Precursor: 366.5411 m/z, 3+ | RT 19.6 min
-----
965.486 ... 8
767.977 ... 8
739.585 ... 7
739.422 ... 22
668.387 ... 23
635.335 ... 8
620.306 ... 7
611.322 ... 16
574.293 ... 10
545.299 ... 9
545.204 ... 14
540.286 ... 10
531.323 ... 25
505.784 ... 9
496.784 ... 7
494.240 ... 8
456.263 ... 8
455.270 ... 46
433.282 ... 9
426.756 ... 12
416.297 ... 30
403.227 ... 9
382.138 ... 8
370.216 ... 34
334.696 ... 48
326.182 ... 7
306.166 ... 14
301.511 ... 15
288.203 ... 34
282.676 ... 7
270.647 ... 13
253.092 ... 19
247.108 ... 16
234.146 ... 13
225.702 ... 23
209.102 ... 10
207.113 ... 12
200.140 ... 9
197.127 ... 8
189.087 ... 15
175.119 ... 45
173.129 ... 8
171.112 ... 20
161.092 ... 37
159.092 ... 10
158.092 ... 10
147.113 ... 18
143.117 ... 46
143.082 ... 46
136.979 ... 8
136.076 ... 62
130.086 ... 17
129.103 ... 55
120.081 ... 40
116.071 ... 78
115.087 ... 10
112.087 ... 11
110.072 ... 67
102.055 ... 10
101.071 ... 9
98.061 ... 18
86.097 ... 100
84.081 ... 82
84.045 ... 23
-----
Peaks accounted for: 86.097 is imm(L/I), 84.081 is imm(K-NH3), 110.072 is imm(H), 129.103 is y1-H2O, 334.696 is y5++, 455.270 is y8++, 161.092 is a2, 370.216 is y6++, 416.297 is y3, 531.323 is y4, 668.387 is y5, 739.422 is y6, 147.113 is y1, 130.086 is y1-NH3, 189.087 is b2, 426.756 is y7++, 112.087 is imm(R-NH3), 200.140 is y3-NH3++, 505.784 is y9++, 496.784 is y9-H2O++, 326.182 is y5-NH3++
ID: STGLAHDLRK (99%)
Modifications: none
Monoisotopic mass: 1096.5989 Da
Precursor mass error: +2.3 ppm
Share of listed intensity explained: 47%
Bond coverage: 8 of 9
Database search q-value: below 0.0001
Protein match: NADH-quinone oxidoreductase subunit D (nuoD, A0ABY6I9R2)
Species: Streptomyces peucetius
Order not shown by the fragments: L8-R9

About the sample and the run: Sampled organism(s): Streptomyces peucetius subsp. caesius. The digest was prepared with trypsin. Instrument and fragmentation method: Q Exactive HF, HCD.